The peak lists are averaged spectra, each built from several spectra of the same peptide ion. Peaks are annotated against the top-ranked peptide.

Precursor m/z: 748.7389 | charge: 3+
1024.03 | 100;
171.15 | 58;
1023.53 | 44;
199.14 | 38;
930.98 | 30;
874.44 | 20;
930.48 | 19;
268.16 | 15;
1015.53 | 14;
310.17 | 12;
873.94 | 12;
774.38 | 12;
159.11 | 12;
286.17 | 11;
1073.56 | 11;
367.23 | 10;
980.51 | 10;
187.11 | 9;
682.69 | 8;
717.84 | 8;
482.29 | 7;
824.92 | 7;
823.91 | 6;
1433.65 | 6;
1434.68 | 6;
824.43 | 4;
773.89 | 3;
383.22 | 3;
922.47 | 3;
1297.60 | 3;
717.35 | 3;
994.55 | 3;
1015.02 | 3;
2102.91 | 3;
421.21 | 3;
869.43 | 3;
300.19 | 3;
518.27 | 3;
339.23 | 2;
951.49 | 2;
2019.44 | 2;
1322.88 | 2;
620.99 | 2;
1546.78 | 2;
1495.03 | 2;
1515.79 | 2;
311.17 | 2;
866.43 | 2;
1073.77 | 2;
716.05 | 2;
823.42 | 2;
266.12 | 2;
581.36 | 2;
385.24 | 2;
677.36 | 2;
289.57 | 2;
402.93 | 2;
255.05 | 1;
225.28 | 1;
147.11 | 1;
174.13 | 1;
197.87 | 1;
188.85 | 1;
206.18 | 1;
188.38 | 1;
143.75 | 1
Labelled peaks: y_1 at 147.11, y_2 at 310.17, y_11 at 1433.65, y_11^2 at 717.35, y_12 at 1546.78, y_12^2 at 773.89, y_13^2 at 823.42, y_14^2 at 873.94, y_15^2 at 930.48, y_17^2 at 1023.53, y_17^3 at 682.69, b_2 at 199.14, b_3 at 286.17, b_4 at 385.24, y_3-H2O at 421.21, y_8-H2O^2 at 518.27, y_17-NH3^2 at 1015.02, b_3-H2O at 268.16, b_4-H2O at 367.23, b_6-H2O at 581.36, a_2 at 171.15, internal VS-CO at 159.11, internal VS at 187.11, internal HQ at 266.12, internal SVL at 300.19, y_2 13C at 311.17, y_14^2 13C at 874.44, y_15^2 13C at 930.98, y_17^2 13C at 1024.03
Best candidate: VVSVLTVLHQDWLNGK(ox)EYK, probability 99%
PTMs: oxidation on K16 | Bond coverage: 9 of 18

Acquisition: Fragment ions were generated by HCD.